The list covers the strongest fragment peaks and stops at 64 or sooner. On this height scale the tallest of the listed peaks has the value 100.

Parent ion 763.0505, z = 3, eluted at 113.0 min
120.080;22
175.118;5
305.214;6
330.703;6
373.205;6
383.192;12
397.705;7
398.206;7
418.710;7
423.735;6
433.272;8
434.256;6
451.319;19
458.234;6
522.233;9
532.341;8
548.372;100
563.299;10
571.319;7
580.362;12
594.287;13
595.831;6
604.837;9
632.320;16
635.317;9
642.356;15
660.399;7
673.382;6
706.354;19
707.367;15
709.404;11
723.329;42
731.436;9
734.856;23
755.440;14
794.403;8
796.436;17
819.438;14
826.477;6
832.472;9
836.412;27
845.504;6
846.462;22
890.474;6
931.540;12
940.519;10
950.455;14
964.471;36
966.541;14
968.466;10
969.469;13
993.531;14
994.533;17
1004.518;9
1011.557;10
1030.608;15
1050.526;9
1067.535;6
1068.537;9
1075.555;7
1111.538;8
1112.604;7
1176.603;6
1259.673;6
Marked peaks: y1+ +R (175.12), y4+ +AM(+15.99)E (522.23), y5+ +L (635.32), y6+ +A (706.35), y7+ +L (819.44), y8+ +A (890.47), y9+ +N (1004.52), y10+ +A (1075.56), y11+ +T (1176.60), b1+ +(+304.21)-E (434.26), b2+ +E (563.30), b3+ +C(+57.02) (723.33), b4+ +L (836.41), b5+ +Q (964.47), b6+ +F (1111.54), y4-CH4SO+ (458.23), y5-CH4SO+ (571.32), y6-CH4SO+ (642.36), y7-CH4SO+ (755.44), y8-CH4SO+ (826.48), y9-CH4SO+ (940.52), y10-CH4SO+ (1011.56), y11-CH4SO+ (1112.60), y12-CH4SO+ (1259.67), imm. F (120.08), whole tag (305.21)
Proposed peptide: (+304.21)-EEC(+57.02)LQFTANALALAM(+15.99)ER
Chance of being right: 0.99
Chemical formula: C91[13C]7H160N24[15N]2O32S2; Theoretical neutral mass: 2286.1309 Da; Error: -0.5 ppm; Share of listed intensity explained: 39%; Backbone bonds with an ion: 14 of 16; From protein: Proteasome subunit beta type-6 (PSMB6, P28072); Location: 184-200; Order not shown by the fragments: A14-E16
Probable second peptide in the scan: (+304.21)-QVQADFITLGLSEEK(+304.21), charge 3, m/z 762.77; its peaks: y1+ (451.32), b2+ (532.34), y2+ (580.36), b3+ (660.40), y3+ (709.40), b4+ (731.44), y4+ (796.44), b5+ (846.46), y6+ (966.54), b6+ (993.53)

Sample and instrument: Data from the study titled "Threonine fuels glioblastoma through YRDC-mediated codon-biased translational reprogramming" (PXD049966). The origin of the sample is Homo sapiens. The sample: strain: GSC456; material: glioblastoma stem cells; health: glioblastoma; fraction: 04. Digestion of the proteins employed trypsin. Run on Orbitrap Fusion Lumos, fragmented with HCD.